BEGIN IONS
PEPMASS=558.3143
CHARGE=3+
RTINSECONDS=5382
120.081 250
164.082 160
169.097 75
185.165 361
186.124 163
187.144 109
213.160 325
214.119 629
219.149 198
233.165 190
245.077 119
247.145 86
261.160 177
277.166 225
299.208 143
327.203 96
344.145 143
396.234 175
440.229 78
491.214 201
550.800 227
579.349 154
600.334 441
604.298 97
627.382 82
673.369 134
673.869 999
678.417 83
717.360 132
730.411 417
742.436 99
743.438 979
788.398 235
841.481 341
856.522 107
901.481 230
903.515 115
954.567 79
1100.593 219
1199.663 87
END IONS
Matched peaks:
mz,ion
396.234,y4
743.438,y7 +PK(+8)N
856.522,y8 +I
1100.593,y10 +DE
550.800,y10^2
1199.663,y11 +V
600.334,y11^2
673.869,y12^2 +F
730.411,y13^2 +I
214.119,b3 +GGV
327.203,b4 +I
186.124,a3
299.208,a4
185.165,int(VI-28)
213.160,int(VI)
219.149,int(FV-28)
233.165,int(IF-28)
245.077,int(DE)
247.145,int(FV)
261.160,int(IF)
344.145,int(VDE)
491.214,int(FVDE)
120.081,imm F
Call: GGVIFVDEIPK(+8)NPSGK(+8) - probable
Modifications: a heavy SILAC label on K11 and a heavy SILAC label on K16
Molecular formula: C63[13C]12H121N15[15N]4O23
Error: +2.6 ppm
Matched intensity: 74%
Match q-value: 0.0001
Protein: Luciferin 4-monooxygenase (Dmel\CG6178, Q9VCC6)
Location: 512-527
Protein's organism: Drosophila melanogaster

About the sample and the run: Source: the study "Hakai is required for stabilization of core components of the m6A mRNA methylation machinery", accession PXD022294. The sample was prepared from Drosophila melanogaster. Protease: trypsin. The instrument in this experiment was Q Exactive Plus; ions were fragmented by HCD.